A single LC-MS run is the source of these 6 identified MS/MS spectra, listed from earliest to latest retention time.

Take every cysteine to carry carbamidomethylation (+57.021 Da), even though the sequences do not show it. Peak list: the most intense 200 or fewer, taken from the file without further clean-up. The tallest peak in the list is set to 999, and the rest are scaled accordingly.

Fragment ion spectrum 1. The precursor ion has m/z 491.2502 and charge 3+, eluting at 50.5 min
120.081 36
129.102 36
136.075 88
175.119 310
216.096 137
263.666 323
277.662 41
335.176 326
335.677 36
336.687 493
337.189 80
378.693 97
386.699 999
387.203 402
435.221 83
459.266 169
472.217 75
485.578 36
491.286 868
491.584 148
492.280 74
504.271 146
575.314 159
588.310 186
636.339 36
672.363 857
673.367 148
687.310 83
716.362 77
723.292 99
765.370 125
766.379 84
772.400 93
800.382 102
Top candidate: FRLHDSQEAVNR
ID confidence: 99%
Runners-up: nothing close
Bonds covered: 6 of 11 | Protein's organism: Pseudomonas putida
Fragment assignments: 120.081 (imm(F)), 175.119 (y1+), 277.662 (b4++), 335.176 (b5++), 335.677 (b5++ M+1), 378.693 (b6++), 459.266 (y4+), 485.578 (prec-NH3+++), 588.310 (y5+), 716.362 (y6+)

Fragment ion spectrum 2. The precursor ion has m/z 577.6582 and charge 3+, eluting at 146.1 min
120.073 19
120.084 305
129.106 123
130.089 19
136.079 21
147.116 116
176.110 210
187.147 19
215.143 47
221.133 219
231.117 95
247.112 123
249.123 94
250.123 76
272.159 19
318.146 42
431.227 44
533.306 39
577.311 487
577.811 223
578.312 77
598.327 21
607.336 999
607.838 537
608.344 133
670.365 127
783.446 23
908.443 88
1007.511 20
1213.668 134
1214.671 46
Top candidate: FTLGVPGYLIHGSNKK
ID confidence: 90%
Runners-up: nothing close
Bonds covered: 5 of 15 | Protein's organism: Pseudomonas putida
Fragment assignments: 249.123 (b2+), 272.159 (int(TLG)), 318.146 (int(PGY)), 431.227 (int(PGYL)), 533.306 (y5+), 598.327 (y11-H2O++), 607.336 (y11++), 607.838 (y11++ M+1), 608.344 (y11++ M+2), 670.365 (y6+), 783.446 (y7+), 1213.668 (y11+), 1214.671 (y11+ M+1)

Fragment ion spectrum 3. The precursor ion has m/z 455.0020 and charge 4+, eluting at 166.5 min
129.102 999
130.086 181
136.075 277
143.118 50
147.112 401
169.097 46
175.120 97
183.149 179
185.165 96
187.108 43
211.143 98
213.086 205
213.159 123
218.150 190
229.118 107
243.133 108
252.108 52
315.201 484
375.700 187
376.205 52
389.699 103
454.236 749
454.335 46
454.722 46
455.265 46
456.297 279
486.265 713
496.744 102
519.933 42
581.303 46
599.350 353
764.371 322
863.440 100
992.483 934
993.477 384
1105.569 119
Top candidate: FYRPAEVELLIGNPAK
ID confidence: 99%
Runners-up: nothing close
Bonds covered: 9 of 15 | Protein's organism: Pseudomonas putida
Fragment assignments: 129.102 (y1-H2O+), 130.086 (y1-NH3+), 136.075 (imm(Y)), 147.112 (y1+), 169.097 (int(PA)), 218.150 (y2+), 229.118 (int(EV)), 243.133 (int(EL)), 315.201 (y3+), 486.265 (y5+), 496.744 (b8++), 599.350 (y6+), 764.371 (b6+), 863.440 (b7+), 992.483 (b8+), 993.477 (b8+ M+1), 1105.569 (b9+)

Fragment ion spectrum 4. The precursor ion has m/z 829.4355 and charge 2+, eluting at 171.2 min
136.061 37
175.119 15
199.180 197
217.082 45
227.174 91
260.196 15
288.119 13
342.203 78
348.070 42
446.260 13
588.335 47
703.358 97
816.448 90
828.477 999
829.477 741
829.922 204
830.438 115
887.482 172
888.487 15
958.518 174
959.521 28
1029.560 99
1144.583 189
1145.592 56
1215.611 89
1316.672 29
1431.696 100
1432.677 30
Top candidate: LLDTADAAAIDAAADLK
ID confidence: 99%
Runners-up: nothing close
Bonds covered: 12 of 16 | Protein's organism: Pseudomonas putida
Fragment assignments: 199.180 (a2+), 217.082 (int(DT)), 227.174 (b2+), 260.196 (y2+), 288.119 (int(DTA)), 342.203 (b3+), 446.260 (y4+), 588.335 (y6+), 703.358 (y7+), 816.448 (y8+), 887.482 (y9+), 888.487 (y9+ M+1), 958.518 (y10+), 959.521 (y10+ M+1), 1029.560 (y11+), 1144.583 (y12+), 1145.592 (y12+ M+1), 1215.611 (y13+), 1316.672 (y14+), 1431.696 (y15+)

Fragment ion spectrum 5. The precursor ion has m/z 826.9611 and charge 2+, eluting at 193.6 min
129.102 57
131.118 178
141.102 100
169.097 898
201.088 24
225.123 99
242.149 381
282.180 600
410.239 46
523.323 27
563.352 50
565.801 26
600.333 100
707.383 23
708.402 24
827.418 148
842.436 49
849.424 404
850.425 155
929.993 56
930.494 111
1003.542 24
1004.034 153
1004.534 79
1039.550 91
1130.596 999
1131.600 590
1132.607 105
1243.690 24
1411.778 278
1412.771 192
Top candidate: LQPALPALPAAWYNK
ID confidence: 90%
Runners-up: nothing close
Bonds covered: 4 of 14 | Protein's organism: Pseudomonas putida
Fragment assignments: 129.102 (y1-H2O+), 141.102 (int(PA-CO)), 169.097 (int(PA)), 225.123 (b2-NH3+), 242.149 (b2+), 282.180 (int(PAL)), 410.239 (b4+), 523.323 (b5+), 563.352 (int(PALPAL)), 565.801 (y10++), 849.424 (y7+), 850.425 (y7+ M+1), 1130.596 (y10+), 1131.600 (y10+ M+1), 1132.607 (y10+ M+2), 1243.690 (y11+), 1411.778 (y13+), 1412.771 (y13+ M+1)

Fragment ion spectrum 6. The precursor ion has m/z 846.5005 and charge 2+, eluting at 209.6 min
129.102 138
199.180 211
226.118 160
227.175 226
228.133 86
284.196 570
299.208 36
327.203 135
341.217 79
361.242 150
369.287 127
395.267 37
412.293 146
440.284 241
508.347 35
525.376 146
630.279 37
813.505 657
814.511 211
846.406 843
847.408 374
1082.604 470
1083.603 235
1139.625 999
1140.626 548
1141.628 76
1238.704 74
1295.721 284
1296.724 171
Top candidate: LLGLGVGPGDPELITLK
ID confidence: 99%
Runners-up: nothing close
Bonds covered: 8 of 16 | Protein's organism: Pseudomonas putida
Fragment assignments: 129.102 (y1-H2O+), 199.180 (a2+), 227.175 (b2+), 228.133 (int(GLG)), 284.196 (b3+), 327.203 (int(GLGV)), 341.217 (int(LGLG)), 361.242 (y3+), 813.505 (y7+), 814.511 (y7+ M+1), 1082.604 (y10+), 1083.603 (y10+ M+1), 1139.625 (y11+), 1140.626 (y11+ M+1), 1141.628 (y11+ M+2), 1238.704 (y12+), 1295.721 (y13+), 1296.724 (y13+ M+1)

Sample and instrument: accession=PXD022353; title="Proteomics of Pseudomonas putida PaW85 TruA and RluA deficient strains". Derived from Pseudomonas putida KT2440. Digestion enzyme: trypsin. MS used: LTQ Orbitrap XL.